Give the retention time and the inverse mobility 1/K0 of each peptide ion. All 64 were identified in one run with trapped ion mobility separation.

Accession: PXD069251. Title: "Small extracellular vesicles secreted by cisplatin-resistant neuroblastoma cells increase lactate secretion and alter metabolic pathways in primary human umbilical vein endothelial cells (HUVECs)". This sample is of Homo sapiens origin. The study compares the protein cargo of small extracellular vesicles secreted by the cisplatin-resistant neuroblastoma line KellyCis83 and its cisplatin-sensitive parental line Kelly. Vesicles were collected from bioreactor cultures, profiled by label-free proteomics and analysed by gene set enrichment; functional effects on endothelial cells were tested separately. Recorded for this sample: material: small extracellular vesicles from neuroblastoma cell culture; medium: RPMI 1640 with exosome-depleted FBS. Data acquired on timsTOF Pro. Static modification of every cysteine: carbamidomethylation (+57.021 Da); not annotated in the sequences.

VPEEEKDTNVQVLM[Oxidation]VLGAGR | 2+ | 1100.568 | 34.5 min | 1.241
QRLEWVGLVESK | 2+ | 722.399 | 32.2 min | 0.994
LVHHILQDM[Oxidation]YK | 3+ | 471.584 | 13.0 min | 0.791
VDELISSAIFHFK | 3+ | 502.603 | 43.8 min | 0.842
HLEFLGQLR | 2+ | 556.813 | 29.4 min | 0.887
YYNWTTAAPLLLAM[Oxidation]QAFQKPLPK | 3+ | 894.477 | 54.1 min | 1.166
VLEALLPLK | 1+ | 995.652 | 41.3 min | 1.190
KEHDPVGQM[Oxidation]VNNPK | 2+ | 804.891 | 9.1 min | 1.047
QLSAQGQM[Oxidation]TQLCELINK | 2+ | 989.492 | 32.5 min | 1.198
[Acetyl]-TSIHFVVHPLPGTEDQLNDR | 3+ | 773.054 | 37.6 min | 0.936
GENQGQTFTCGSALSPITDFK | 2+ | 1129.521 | 39.4 min | 1.232
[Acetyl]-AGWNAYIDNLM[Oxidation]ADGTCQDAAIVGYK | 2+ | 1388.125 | 53.3 min | 1.377
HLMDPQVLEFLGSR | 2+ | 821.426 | 43.4 min | 1.079
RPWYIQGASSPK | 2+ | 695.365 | 18.9 min | 1.019
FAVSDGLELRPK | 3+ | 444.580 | 28.2 min | 0.759
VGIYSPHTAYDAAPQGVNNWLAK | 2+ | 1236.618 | 36.3 min | 1.260
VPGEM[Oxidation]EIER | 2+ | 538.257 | 14.6 min | 0.848
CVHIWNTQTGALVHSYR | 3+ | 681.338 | 26.2 min | 0.962
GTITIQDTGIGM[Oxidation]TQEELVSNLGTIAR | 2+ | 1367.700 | 49.6 min | 1.360
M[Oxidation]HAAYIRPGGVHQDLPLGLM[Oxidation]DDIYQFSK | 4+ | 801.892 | 37.4 min | 0.999
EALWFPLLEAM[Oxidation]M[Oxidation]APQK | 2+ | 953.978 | 53.3 min | 1.148
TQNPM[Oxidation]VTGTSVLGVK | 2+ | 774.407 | 25.8 min | 1.036
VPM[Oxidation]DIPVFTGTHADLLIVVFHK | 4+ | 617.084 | 50.2 min | 0.911
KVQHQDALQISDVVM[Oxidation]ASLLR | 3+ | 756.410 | 39.3 min | 0.954
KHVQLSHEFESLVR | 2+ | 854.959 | 21.4 min | 1.121
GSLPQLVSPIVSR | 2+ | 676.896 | 40.7 min | 0.976
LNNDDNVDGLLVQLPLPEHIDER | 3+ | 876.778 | 48.9 min | 0.960
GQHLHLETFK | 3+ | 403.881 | 14.7 min | 0.767
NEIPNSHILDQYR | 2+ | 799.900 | 25.2 min | 1.045
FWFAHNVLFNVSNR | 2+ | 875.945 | 43.7 min | 1.125
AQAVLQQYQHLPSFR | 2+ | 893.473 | 31.7 min | 1.174
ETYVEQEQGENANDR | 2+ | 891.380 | 12.7 min | 1.058
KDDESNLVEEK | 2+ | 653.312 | 11.1 min | 0.951
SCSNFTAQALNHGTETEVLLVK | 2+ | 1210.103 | 35.2 min | 1.322
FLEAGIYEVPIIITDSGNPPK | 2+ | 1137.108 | 52.9 min | 1.249
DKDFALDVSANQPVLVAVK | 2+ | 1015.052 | 40.3 min | 1.191
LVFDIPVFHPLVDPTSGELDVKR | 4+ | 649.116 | 51.6 min | 0.948
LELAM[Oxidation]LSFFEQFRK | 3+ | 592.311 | 47.9 min | 0.870
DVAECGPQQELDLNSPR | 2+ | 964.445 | 28.8 min | 1.119
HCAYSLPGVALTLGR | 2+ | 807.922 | 37.4 min | 1.049
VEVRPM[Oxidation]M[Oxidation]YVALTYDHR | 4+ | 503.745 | 25.0 min | 0.812
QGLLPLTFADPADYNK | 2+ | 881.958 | 48.3 min | 1.130
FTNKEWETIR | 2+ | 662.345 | 20.6 min | 0.964
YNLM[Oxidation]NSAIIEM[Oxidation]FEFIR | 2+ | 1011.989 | 52.2 min | 1.183
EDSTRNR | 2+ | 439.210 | 9.2 min | 0.769
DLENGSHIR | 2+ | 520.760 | 10.5 min | 0.876
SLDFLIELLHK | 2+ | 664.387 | 53.0 min | 0.983
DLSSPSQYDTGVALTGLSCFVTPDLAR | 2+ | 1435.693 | 55.7 min | 1.377
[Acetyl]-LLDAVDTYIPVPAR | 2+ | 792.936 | 53.4 min | 1.046
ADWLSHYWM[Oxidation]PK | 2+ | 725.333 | 35.1 min | 1.037
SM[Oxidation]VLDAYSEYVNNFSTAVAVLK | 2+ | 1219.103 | 56.0 min | 1.329
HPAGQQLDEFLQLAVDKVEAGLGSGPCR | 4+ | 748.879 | 56.5 min | 0.966
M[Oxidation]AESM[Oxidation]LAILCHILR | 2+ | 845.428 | 42.8 min | 1.102
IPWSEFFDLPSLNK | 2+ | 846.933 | 56.7 min | 1.088
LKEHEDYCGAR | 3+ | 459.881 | 7.7 min | 0.777
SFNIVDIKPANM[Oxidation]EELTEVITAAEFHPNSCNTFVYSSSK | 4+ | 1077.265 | 51.0 min | 1.180
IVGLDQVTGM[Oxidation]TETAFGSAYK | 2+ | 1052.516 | 41.1 min | 1.191
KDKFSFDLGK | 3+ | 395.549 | 20.2 min | 0.746
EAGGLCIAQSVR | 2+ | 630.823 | 23.8 min | 0.967
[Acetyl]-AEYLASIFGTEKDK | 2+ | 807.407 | 53.9 min | 1.127
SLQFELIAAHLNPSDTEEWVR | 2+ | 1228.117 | 49.1 min | 1.348
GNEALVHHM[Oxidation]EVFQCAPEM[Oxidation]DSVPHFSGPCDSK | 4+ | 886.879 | 27.3 min | 1.033
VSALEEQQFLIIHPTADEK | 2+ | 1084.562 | 37.3 min | 1.251
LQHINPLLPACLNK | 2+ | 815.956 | 31.5 min | 1.085